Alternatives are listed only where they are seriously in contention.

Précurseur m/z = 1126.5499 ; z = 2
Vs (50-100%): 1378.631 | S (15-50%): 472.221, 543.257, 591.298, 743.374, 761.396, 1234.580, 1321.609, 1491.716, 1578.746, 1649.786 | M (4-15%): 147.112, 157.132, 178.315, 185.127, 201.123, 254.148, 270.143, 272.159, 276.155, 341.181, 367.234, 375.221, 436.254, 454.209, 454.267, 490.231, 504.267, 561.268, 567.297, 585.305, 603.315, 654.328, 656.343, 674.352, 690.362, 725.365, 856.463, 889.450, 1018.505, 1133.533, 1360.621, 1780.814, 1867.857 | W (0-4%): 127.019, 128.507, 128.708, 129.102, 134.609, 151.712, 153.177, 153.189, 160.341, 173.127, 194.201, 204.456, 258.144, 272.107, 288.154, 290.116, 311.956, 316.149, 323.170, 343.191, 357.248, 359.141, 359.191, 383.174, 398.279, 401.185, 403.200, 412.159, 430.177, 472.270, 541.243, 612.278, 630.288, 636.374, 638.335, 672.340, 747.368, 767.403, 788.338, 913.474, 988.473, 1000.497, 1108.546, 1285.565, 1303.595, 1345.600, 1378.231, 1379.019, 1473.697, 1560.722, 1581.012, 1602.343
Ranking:
#1 AISLSMASLGSTDEQAVSEVEK	0.99
PTMs: none
Calculated monoisotopic mass: 2251.0890 Da
Precursor mass error: -1.6 ppm
Explained intensity: 75%
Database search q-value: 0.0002
Precursor neutral mass: 2251.085 Da
Ions assigned:
y1-H2O: 129.102
y1: 147.112
a2: 157.132
IS-CO internal: 173.127
b2: 185.127
IS internal: 201.123
b3-H2O: 254.148
y2-H2O: 258.144
SLS-H2O internal: 270.143
SMA-H2O internal: 272.107
b3: 272.159
y2: 276.155
SLS internal: 288.154
SMA internal: 290.116
VSE internal: 316.149
LGST internal: 359.191
b4-H2O: 367.234
y3: 375.221
LSMA internal: 403.200
b5-H2O: 454.267
b5: 472.270
y4: 504.267
b6-H2O: 585.305
y5: 591.298
b6: 603.315
b7-H2O: 656.343
b7: 674.352
y6: 690.362
b8-H2O: 743.374
b8: 761.396
b9-H2O: 856.463
y8: 889.450
b10-H2O: 913.474
b11-H2O: 1000.497
b11: 1018.505
y10: 1133.533
b13: 1234.580
y12-H2O: 1303.595
y12: 1321.609
y13-H2O: 1360.621
y13: 1378.631
b15-H2O: 1473.697
b15: 1491.716
y15-H2O: 1560.722
y15: 1578.746
y16: 1649.786
y17: 1780.814
y18: 1867.857

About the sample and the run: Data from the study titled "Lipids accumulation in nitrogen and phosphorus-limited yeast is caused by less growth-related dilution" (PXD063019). Species listed for the study: Yarrowia lipolytica and Rhodotorula toruloides. The sample: strain: IFO0880; material: cells; method: label-free data-dependent acquisition, Orbitrap Fusion Lumos. The peptides result from digestion with trypsin. Fragmentation mode: HCD.